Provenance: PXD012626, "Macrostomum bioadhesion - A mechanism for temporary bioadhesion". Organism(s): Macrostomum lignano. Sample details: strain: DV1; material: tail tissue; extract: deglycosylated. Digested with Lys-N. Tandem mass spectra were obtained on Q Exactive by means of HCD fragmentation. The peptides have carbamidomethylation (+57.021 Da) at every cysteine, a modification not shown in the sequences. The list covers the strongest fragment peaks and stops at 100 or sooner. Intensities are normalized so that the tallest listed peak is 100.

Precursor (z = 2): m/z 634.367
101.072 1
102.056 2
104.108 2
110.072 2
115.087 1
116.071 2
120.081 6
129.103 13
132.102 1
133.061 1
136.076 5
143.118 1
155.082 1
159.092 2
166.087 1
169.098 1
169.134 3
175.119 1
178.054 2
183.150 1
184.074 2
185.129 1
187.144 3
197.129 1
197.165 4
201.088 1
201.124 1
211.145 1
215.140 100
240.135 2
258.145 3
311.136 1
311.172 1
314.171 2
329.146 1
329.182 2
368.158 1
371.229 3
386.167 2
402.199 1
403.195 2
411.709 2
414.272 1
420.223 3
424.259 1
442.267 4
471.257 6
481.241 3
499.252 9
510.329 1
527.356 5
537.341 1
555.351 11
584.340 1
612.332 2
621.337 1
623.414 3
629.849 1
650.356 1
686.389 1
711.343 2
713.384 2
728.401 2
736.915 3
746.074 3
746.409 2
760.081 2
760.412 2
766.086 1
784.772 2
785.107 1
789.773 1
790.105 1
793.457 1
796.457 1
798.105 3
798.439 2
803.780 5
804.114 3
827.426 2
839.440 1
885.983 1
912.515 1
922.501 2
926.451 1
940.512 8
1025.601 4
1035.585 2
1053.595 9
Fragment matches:
102.056: immonium E
183.150: internal LP-28
185.129: internal AL
197.129: y2-18
201.088: internal EA
211.145: internal LP
215.140: y2
240.135: b2-18
258.145: b2
311.172: b3-18
314.171: internal EAL
329.146: internal PSGS
329.182: b3
386.167: internal PSGSG
414.272: a4
424.259: b4-18
442.267: b4
499.252: internal PSGSGL
527.356: a5
537.341: b5-18
555.351: b5
713.384: y8
796.457: b8
912.515: a10
922.501: b10-18
940.512: b10
1025.601: a11
1035.585: b11-18
1053.595: b11
Possible sequences:
#1 KEALLPSGSGLPV [very strong]
Mods: none; Monoisotopic mass: 1266.7184 Da; Intensity explained: 57%; Bond coverage: 7 of 12; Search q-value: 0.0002; Neutral mass: 1266.719 Da; Order taken from the database: K1-E2, P6-G8, S9-G10, P12-V13